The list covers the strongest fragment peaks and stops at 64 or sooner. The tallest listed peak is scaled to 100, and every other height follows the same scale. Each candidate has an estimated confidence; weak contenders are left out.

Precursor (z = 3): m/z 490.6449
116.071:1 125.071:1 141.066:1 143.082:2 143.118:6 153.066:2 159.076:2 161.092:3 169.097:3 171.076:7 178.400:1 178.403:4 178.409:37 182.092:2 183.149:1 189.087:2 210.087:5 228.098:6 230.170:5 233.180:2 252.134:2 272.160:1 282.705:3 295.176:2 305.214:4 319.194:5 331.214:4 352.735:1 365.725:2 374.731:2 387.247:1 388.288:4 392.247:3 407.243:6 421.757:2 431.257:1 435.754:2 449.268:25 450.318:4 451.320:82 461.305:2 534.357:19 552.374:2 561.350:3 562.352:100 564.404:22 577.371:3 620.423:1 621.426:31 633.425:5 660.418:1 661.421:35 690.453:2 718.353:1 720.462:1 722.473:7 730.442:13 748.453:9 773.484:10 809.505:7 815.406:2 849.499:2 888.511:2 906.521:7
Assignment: [TMTpro]-SGLVSTGLK[TMTpro] [near certain, 99%]
Mass error: +1.3 ppm; Explained intensity: 74%; Taxon: Homo sapiens; Observed mass: 1468.913 Da; Order not shown by the fragments: none
Fragment ions: y1 at 451.320, y2 at 564.404, y2++ at 282.705, y3 at 621.426, y4 at 722.473, y5 at 809.505, b1 at 392.247, b2 at 449.268, b3 at 562.352, b4 at 661.421, b5 at 748.453, b6 at 849.499, b7 at 906.521, y4-H2O++ at 352.735, b2-H2O at 431.257, b5-H2O at 730.442, b7-H2O at 888.511, a3 at 534.357, a4 at 633.425, a5 at 720.462, int TG-H2O at 141.066, int TG at 159.076, int ST-CO at 161.092, int ST-H2O at 171.076, int ST at 189.087, int TGL at 272.160, tag ion at 305.214

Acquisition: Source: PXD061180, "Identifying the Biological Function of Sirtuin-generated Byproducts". Organism: Homo sapiens. Sample details: strain: HCT116; material: cell lysate; extract: soluble fraction after 48-58 °C heat gradient; multiplexed treatments: water control, O-acetyl-ADP-ribose, ADP-ribose, nicotinamide, NAD, AMP (1 mM each). Protease: trypsin. MS2 spectra: HCD, acquired on Orbitrap Fusion Lumos.